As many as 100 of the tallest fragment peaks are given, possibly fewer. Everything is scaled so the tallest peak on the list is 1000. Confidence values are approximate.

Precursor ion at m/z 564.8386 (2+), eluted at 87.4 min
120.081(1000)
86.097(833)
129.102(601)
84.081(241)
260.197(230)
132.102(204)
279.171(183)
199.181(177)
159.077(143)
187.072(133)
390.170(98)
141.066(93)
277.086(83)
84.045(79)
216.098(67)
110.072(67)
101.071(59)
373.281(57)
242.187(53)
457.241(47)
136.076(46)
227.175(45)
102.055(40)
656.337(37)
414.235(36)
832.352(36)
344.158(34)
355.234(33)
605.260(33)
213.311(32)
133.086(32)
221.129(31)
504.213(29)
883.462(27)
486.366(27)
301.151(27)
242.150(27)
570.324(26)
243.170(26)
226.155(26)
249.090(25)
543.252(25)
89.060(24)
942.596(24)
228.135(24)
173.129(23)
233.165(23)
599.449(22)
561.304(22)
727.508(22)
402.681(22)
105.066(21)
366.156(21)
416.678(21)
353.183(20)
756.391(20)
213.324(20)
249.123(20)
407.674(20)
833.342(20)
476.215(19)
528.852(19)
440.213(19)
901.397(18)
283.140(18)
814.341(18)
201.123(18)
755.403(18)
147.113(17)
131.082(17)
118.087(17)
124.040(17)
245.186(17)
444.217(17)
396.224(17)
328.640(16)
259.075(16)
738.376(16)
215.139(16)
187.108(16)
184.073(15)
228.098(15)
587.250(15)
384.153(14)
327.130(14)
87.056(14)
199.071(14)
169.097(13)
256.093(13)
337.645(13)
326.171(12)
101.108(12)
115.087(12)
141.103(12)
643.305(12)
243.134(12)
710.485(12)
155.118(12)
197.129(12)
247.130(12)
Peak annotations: 132.102 = y1, 260.197 = y2, 373.281 = y3, 486.366 = y4, 599.449 = y5, 727.508 = y6, 942.596 = y8, 187.072 = b2, 643.305 = b6, 756.391 = b7, 242.187 = y2-H2O, 243.170 = y2-NH3, 710.485 = y6-NH3, 256.093 = b3-H2O, 384.153 = b4-H2O, 738.376 = b7-H2O, 159.077 = a2, 344.158 = internal SQQ, 355.234 = internal QLI, 457.241 = internal SQQL, 84.045 = immonium E-H2O, 84.081 = immonium K-NH3, 86.097 = immonium L/I, 101.071 = immonium Q, 101.108 = immonium K, 102.055 = immonium E
Potential peptides: {"GESQQLIIKL": "99%"}
Backbone bonds with an ion: 7 of 9
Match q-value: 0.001
Organism: Homo sapiens
Measured neutral mass: 1127.663 Da
Order not fixed by the main ion series: G1-E2, S3-Q4

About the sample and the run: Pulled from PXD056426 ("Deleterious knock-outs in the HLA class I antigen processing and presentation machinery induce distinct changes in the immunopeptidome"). The sample originates from Homo sapiens. The peptides were not produced by a protease digestion step. Fragmentation was carried out by HCD, with Q Exactive HF as the instrument.